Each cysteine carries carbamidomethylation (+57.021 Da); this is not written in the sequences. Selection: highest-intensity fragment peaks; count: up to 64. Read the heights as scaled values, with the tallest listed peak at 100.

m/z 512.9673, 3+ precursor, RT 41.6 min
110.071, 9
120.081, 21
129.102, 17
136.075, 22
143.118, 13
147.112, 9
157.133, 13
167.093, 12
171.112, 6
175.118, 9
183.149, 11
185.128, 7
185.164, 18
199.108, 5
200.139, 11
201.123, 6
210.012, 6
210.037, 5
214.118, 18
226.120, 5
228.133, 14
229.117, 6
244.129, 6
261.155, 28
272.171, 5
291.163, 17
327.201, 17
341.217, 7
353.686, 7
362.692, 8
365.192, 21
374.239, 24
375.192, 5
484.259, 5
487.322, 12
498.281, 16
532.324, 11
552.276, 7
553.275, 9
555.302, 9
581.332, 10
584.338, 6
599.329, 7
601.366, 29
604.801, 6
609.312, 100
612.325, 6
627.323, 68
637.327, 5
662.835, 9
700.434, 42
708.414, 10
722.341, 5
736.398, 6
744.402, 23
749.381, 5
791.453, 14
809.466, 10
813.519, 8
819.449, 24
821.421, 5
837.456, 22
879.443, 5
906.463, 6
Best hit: EPRPFPIVNILNK
Estimated probability: 0.99
Modifications: none
Elemental formula: C72H117N19O18
Theoretical neutral mass: 1535.8824 Da
Precursor error: -1.5 ppm
Share of listed intensity explained: 64%
Cleavages seen: 8 of 12
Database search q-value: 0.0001
From protein: Bifunctional dihydrofolate reductase-thymidylate synthase (Q07422)
Organism: Toxoplasma gondii
Peak labels:
- 120.08: F immonium
- 129.10: y1-H2O
- 147.11: y1
- 199.11: a2
- 200.14: int. NI-CO
- 214.12: int. VN
- 228.13: int. NI
- 244.13: y2-NH3
- 261.16: y2
- 327.20: int. IVN
- 341.22: int. NIL
- 353.69: b6-H2O++
- 362.69: b6++
- 365.19: b3-H2O
- 374.24: y3
- 487.32: y4
- 498.28: int. PRPF
- 584.34: y5-NH3
- 599.33: a5
- 601.37: y5
- 609.31: b5-H2O
- 627.32: b5
- 700.43: y6
- 708.41: int. PRPFPI
- 809.47: a7
- 813.52: y7
- 819.45: b7-H2O
- 837.46: b7

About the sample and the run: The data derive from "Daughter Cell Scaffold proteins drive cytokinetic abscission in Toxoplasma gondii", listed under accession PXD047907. Species of origin: Toxoplasma gondii GT1. Experimental condition: material: tachyzoites. Enzyme: trypsin. Source instrument: Q Exactive.